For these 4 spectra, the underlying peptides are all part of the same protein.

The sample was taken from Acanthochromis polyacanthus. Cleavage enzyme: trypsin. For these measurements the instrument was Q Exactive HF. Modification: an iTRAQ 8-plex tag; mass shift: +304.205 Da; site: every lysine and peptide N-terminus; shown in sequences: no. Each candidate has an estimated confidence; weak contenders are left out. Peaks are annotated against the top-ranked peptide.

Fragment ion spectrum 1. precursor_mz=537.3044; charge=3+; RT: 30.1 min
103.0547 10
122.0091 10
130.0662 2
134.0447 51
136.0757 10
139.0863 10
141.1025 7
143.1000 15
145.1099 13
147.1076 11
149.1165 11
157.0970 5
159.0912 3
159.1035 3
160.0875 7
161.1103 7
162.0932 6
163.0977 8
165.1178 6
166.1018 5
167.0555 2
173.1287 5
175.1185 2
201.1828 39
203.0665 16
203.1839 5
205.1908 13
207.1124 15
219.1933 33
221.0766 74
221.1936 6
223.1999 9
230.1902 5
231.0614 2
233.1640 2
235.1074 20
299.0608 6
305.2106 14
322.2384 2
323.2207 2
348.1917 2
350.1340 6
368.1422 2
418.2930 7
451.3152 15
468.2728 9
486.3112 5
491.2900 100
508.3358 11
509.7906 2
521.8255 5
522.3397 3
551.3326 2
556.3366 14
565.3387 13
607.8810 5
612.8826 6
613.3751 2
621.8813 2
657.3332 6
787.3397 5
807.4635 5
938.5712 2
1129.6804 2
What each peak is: y1 +D = 134.0447 | y2 +S = 221.0766 | y3 +F = 368.1422 | b3²⁺ +KSF = 486.3112 | b4²⁺ +A = 521.8255 | b5 +S = 1129.6804 | b5²⁺ = 565.3387 | b6²⁺ +L = 621.8813 | y2-H2O = 203.0665 | y3-H2O = 350.1340 | b5-H2O²⁺ = 556.3366 | b6-H2O²⁺ = 612.8826 | b6-NH3²⁺ = 613.3751 | int(SLF) = 348.1917 | tag ion = 305.2106
Candidates:
  KSFASLFSD: 99%

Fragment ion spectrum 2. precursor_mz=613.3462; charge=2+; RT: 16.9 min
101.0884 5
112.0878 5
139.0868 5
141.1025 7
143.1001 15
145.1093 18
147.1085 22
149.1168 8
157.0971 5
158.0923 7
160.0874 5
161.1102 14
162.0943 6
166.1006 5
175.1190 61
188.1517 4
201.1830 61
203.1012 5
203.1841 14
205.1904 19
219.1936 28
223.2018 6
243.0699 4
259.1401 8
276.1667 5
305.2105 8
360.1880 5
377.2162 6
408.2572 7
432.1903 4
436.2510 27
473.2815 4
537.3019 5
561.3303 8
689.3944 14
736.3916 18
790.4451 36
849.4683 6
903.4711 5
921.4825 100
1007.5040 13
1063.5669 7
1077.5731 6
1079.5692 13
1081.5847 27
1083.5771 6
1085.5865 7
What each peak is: y1 +R = 175.1190 | y2 +T = 276.1667 | y3 +T = 377.2162 | y5 +AL = 561.3303 | y6 +Q = 689.3944 | y7 +T = 790.4451 | b1 +M = 436.2510 | b2 +T = 537.3019 | b4 +QA = 736.3916 | b5 +L = 849.4683 | y1-NH3 = 158.0923 | y2-NH3 = 259.1401 | y3-NH3 = 360.1880 | a1 = 408.2572 | imm(R-NH3) = 112.0878 | tag ion = 305.2105
Candidates:
  MTQALTTR: 99%

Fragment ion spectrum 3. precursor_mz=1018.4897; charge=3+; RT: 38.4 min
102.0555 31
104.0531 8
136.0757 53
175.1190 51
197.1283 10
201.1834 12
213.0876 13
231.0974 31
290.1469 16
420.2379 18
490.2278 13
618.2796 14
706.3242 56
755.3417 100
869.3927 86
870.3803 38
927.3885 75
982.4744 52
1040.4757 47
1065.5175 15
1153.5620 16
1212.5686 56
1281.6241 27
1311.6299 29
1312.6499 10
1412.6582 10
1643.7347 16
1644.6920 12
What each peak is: y1 +R = 175.1190 | y2 +D = 290.1469 | y4 +AE = 490.2278 | y5 +Q = 618.2796 | y6 +H = 755.3417 | y7 +D = 870.3803 | y8 +G = 927.3885 | y9 +I = 1040.4757 | y10 +L = 1153.5620 | y11 +Q = 1281.6241 | y12 +M = 1412.6582 | y15 +GSS = 1643.7347 | b1 +D = 420.2379 | b4 +GND = 706.3242 | b5 +Y = 869.3927 | b6 +I = 982.4744 | b8 +TE = 1212.5686 | b9 +V = 1311.6299 | b7-H2O = 1065.5175 | int(TE-H2O) = 213.0876 | int(TE) = 231.0974 | imm(E) = 102.0555 | imm(M) = 104.0531 | imm(Y) = 136.0757
Candidates:
  DGNDYITEVVGSSMQLIGDHQAEDR: 99%

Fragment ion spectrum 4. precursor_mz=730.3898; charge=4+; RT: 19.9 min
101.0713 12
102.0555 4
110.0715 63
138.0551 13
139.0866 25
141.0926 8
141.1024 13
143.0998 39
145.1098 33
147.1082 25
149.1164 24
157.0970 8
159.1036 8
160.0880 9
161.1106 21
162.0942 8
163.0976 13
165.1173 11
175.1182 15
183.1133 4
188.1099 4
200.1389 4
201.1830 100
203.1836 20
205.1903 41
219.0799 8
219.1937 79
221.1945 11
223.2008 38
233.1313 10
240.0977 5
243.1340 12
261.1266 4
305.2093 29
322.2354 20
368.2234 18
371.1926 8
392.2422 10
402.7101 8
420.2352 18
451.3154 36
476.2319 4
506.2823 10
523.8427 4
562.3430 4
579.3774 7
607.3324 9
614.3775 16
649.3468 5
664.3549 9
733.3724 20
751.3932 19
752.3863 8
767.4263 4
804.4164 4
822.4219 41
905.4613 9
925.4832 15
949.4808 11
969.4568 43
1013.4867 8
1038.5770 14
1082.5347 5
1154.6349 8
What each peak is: y1 +K = 451.3154 | y2 +Y = 614.3775 | y3²⁺ +K = 523.8427 | b1 +S = 392.2422 | b2 +N = 506.2823 | b3 +T = 607.3324 | b4 +G = 664.3549 | b6 +SA = 822.4219 | b7 +M[+15.9949] = 969.4568 | b8 +L = 1082.5347 | b5-H2O = 733.3724 | b6-H2O = 804.4164 | b7-CH4SO = 905.4613 | int(LEQ) = 371.1926 | imm(Q) = 101.0713 | imm(E) = 102.0555 | tag ion = 305.2093
Candidates:
  SNTGSAM[+15.9949]LEQVAM[+15.9949]TDKYK: 99%

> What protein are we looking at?
Synapsin-1 (A0A3Q1EXW1).

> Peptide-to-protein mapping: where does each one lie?
SNTGSAMLEQVAMTDKYK (357-374), DGNDYITEVVGSSMQLIGDHQAEDR (399-423), MTQALTTR (434-441), KSFASLFSD (801-809).

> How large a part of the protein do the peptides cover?
Residue count: 60 covered of 809 total (7%).